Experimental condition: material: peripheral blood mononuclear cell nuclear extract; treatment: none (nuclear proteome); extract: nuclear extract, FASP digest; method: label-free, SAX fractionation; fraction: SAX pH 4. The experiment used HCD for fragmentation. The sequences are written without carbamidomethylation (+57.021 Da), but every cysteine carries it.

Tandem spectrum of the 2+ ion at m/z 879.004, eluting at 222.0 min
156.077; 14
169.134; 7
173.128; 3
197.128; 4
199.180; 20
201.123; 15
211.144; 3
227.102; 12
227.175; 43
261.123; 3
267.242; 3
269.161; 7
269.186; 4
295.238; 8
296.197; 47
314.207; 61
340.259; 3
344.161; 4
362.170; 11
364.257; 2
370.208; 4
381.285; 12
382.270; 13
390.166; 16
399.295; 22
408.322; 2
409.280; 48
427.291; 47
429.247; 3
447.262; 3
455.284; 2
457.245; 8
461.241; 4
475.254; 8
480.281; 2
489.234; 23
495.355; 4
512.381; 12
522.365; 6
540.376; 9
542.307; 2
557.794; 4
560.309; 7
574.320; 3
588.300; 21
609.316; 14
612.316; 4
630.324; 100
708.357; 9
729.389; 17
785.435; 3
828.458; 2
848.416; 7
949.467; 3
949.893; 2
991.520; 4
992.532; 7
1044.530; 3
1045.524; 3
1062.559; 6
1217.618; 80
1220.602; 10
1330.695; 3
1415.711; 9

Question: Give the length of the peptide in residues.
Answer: 15 amino acid residues.

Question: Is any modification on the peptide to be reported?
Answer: No, none to report.

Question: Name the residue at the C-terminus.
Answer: Histidine (H)

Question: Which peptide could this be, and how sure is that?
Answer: LLSLLPEYVVPYTIH, 90%

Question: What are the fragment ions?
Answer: 156.077 (y1); 169.134 (internal VP-CO); 173.128 (internal LS-CO); 197.128 (internal VP); 199.180 (a2); 201.123 (internal LS); 211.144 (internal LP); 227.102 (internal PE); 227.175 (b2); 261.123 (internal PY); 269.161 (y2); 296.197 (b3-H2O); 314.207 (b3); 344.161 (internal PYT-H2O); 362.170 (internal PYT); 370.208 (y3); 390.166 (internal PEY); 399.295 (a4); 409.280 (b4-H2O); 427.291 (b4); 461.241 (internal VPYT); 475.254 (internal PYTI); 489.234 (internal PEYV); 512.381 (a5); 522.365 (b5-H2O); 540.376 (b5); 588.300 (internal PEYVV); 609.316 (y10++); 612.316 (y5-H2O); 630.324 (y5); 729.389 (y6); 828.458 (y7); 991.520 (y8); 1217.618 (y10); 1330.695 (y11)

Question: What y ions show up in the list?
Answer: y1, y2, y3, y5, y6, y7, y8, y10 and y11.

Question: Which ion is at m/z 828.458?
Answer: The identity of the m/z 828.458 peak is y7: the last 7 residues (VVPYTIH), charge 1+.